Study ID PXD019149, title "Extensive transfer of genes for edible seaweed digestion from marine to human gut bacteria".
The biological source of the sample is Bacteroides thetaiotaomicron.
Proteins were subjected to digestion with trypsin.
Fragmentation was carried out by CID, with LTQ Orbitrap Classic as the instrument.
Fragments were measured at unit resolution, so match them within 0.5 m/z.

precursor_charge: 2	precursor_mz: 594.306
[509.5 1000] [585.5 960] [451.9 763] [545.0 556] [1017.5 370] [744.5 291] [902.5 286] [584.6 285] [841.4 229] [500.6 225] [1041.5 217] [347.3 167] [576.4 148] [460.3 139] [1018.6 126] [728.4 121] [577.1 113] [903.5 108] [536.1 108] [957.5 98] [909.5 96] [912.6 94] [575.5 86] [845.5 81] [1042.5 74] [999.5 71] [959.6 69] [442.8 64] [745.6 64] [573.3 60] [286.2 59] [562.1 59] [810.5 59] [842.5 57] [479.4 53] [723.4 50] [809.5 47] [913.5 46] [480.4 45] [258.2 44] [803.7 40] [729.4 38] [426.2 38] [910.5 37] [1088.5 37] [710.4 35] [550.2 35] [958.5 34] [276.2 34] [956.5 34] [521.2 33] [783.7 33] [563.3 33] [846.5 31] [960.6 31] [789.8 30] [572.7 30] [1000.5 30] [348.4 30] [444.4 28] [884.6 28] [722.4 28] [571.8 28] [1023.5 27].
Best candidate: VADGTFHIAEK, probability 99%
Mods: none; Formula: C53H82N14O17; Calculated monoisotopic mass: 1186.5982 Da; Intensity explained: 74%; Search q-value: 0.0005; Measured neutral mass: 1186.597 Da; Order taken from the database: F6-H7
Peak labels:
276.2,y2+
286.2,b3+
347.3,y3+
426.2,b5-H2O+
444.4,b5+
451.9,y8++
460.3,y4+
509.5,y9++
545.0,y10++
573.3,b6-H2O+
585.5,p-H2O++
710.4,b7-H2O+
728.4,b7+
729.4,b7+ isotope
744.5,y6+
745.6,y6+ isotope
841.4,b8+
842.5,b8+ isotope
845.5,y7+
846.5,y7+ isotope
902.5,y8+
903.5,y8+ isotope
912.6,b9+
913.5,b9+ isotope
999.5,y9-H2O+
1017.5,y9+
1018.6,y9+ isotope
1023.5,b10-H2O+
1041.5,b10+
1042.5,b10+ isotope